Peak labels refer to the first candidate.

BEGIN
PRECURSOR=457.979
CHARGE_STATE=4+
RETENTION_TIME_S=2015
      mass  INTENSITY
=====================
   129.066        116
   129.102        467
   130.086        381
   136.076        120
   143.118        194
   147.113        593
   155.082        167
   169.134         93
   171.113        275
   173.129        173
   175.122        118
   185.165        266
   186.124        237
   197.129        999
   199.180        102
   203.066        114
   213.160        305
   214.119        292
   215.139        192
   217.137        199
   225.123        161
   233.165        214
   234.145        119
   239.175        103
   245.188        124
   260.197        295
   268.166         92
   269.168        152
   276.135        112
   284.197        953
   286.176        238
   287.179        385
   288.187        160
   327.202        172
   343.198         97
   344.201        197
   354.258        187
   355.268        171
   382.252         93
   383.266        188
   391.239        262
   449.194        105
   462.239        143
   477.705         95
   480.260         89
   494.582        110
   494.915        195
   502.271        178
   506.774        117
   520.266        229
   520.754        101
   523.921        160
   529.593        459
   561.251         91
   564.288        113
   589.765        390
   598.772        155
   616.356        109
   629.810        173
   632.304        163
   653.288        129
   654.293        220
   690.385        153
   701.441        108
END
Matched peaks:
y1 +K	147.11
y2 +I	260.20
y3 +M	391.24
y6 +GIE	690.39
y11+++	462.24
y13+++ +SD	529.59
b10++	598.77
y1-H2O	129.10
y1-NH3	130.09
y4-H2O	502.27
b2-H2O	225.12
b9-H2O++	561.25
b10-H2O++	589.77
a2	215.14
Likeliest peptide: ELSDNKWHEGIEMIK 99%
Modified residues: none
Theoretical neutral mass: 1827.8825 Da
Backbone bonds with an ion: 7 of 14
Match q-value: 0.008
Precursor neutral mass: 1827.887 Da
Residues the ladder does not order: E1-L2, S3-D4, N5-E9, I11-E12

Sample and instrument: The biological material was derived from Psylliodes chrysocephalus. Recorded for this sample: material: whole body, adult females (pool of 4). Protease: trypsin. Setup: Q Exactive, HCD.